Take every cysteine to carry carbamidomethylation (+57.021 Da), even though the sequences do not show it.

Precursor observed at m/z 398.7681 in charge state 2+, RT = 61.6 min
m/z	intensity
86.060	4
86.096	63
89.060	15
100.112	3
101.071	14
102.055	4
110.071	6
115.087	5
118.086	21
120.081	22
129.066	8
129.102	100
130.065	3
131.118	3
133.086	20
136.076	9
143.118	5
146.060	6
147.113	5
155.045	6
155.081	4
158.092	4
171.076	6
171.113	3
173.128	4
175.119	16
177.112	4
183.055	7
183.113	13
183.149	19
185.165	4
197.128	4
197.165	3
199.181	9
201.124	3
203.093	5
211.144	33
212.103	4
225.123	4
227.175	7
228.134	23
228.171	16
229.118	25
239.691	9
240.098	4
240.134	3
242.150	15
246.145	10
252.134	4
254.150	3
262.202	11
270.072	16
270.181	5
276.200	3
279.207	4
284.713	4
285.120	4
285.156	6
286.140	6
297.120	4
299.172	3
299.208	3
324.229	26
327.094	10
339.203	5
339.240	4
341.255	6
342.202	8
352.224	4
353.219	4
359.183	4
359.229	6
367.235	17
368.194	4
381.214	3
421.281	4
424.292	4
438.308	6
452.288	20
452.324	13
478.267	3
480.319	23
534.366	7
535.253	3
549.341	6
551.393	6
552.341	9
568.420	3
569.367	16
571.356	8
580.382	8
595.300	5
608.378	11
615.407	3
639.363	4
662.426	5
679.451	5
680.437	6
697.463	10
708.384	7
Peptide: VKPLLQV (0.95)
Backbone bonds with an ion: 5 of 6; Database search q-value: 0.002; Cleavage: one end was not made by the enzyme
Assigned peaks:
| m/z | ion |
|---|---|
| 86.10 | immonium L/I |
| 101.07 | immonium Q |
| 118.09 | y1 |
| 211.14 | b2-NH3 |
| 228.13 | y2-H2O |
| 228.17 | b2 |
| 229.12 | y2-NH3 |
| 246.15 | y2 |
| 276.20 | b5++ |
| 324.23 | int(PLL) |
| 339.24 | int(KPL) |
| 342.20 | y3-NH3 |
| 359.23 | y3 |
| 421.28 | b4-NH3 |
| 438.31 | b4 |
| 452.29 | int(PLLQ) |
| 452.32 | int(KPLL) |
| 534.37 | b5-NH3 |
| 551.39 | b5 |
| 552.34 | y5-NH3 |
| 569.37 | y5 |
| 662.43 | b6-NH3 |
| 679.45 | b6 |
| 680.44 | y6-NH3 |
| 697.46 | y6 |

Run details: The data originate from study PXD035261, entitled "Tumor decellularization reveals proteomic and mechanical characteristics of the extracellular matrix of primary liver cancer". In terms of species, the sample is from Homo sapiens. Proteolytic enzyme: trypsin. Acquisition details: instrument Orbitrap Fusion Lumos, fragmentation HCD.